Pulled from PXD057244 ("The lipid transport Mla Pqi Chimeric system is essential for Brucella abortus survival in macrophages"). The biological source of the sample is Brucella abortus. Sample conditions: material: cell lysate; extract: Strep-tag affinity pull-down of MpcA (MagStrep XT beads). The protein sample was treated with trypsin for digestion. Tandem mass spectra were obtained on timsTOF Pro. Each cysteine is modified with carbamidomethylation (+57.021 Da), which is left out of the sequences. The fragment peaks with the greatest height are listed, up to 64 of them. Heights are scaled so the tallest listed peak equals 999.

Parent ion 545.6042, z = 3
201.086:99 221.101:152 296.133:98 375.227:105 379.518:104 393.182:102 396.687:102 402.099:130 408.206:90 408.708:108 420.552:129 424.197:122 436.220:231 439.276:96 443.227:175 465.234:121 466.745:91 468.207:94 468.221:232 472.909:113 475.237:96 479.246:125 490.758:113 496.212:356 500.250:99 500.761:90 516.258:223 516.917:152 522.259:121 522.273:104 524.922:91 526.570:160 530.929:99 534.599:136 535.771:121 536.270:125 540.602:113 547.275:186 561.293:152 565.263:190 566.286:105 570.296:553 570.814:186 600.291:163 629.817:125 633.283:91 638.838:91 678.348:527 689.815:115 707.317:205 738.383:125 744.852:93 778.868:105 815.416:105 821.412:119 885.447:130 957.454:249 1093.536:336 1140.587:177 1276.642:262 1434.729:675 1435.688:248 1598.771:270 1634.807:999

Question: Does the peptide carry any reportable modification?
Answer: No reportable modification.

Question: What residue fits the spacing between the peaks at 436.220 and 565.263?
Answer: It works out to 129.043, which fits glutamate (E) (residue mass 129.043).

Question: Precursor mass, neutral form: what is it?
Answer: (m/z − 1.00728) × 3 = 1633.791 Da.

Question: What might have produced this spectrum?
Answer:
#1 AEGTHPGGIHIEMTGK (prob. 0.99)

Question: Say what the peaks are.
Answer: 201.086 b(2), 296.133 int(GTH), 408.206 y(7)++, 436.220 y(4), 468.221 a(5), 496.212 b(5), 535.771 b(11)++, 536.270 b(11)++ isotope, 561.293 y(11)-H2O++, 565.263 y(5), 570.296 y(11)++, 600.291 b(12)++, 629.817 y(12)-H2O++, 678.348 y(6), 707.317 b(8), 744.852 b(15)++, 815.416 y(7), 957.454 b(10), 1276.642 y(12), 1434.729 y(14)

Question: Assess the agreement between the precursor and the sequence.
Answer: The expected m/z is 545.6034, making the error +1.5 ppm.

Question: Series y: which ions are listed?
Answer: y4, y5, y6, y7, y11, y12 and y14.